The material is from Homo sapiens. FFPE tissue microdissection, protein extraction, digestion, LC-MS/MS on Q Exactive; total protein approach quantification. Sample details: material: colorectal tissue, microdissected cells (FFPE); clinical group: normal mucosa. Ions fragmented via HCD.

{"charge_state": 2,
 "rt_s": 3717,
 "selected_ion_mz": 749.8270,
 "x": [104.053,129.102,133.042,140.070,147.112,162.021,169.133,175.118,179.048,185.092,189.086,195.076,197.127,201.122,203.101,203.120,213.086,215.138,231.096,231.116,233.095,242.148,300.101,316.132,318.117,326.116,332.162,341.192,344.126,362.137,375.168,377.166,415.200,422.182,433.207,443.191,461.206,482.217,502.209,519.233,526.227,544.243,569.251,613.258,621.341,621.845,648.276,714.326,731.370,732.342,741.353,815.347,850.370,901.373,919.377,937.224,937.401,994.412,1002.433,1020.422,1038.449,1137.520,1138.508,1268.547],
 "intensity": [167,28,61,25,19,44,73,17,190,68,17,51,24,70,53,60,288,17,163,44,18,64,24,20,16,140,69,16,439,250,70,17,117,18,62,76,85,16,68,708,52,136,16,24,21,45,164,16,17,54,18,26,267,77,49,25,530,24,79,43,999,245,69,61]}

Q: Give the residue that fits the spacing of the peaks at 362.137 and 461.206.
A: Peak-to-peak difference 99.069; matches valine (V), residue mass 99.068.

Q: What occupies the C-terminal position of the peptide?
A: Cysteine [C].

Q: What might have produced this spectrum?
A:
1. ETMVTSTTEPSRC[+57.0215] 99%

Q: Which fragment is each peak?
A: y9 (1038.449) | y4 (519.233) | y8 (937.401) | b3-H2O (344.126) | b2-H2O (213.086) | y7 (850.370) | b3 (362.137) | y10 (1137.520) | y1 (179.048) | imm. M (104.053) | y5 (648.276) | b2 (231.096) | b5-H2O (544.243) | b4 (461.206) | b4-H2O (443.191) | VT internal (201.122) | y6^2+ (375.168) | TMV internal (332.162) | PS internal (185.092) | y4-NH3 (502.209) | a4 (433.207) | y11 (1268.547) | imm. C(cam) (133.042) | MV-CO internal (203.120) | a2 (203.101) | MV internal (231.116) | TM internal (233.095) | y3 (422.182) | TS internal (189.086) | PSR internal (341.192)

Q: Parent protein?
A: Glucosidase 2 subunit beta (PRKCSH, P14314), residues 488 to 500.

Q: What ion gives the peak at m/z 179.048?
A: Identity of m/z 179.048: y1 - the last residue (C), charge 1+.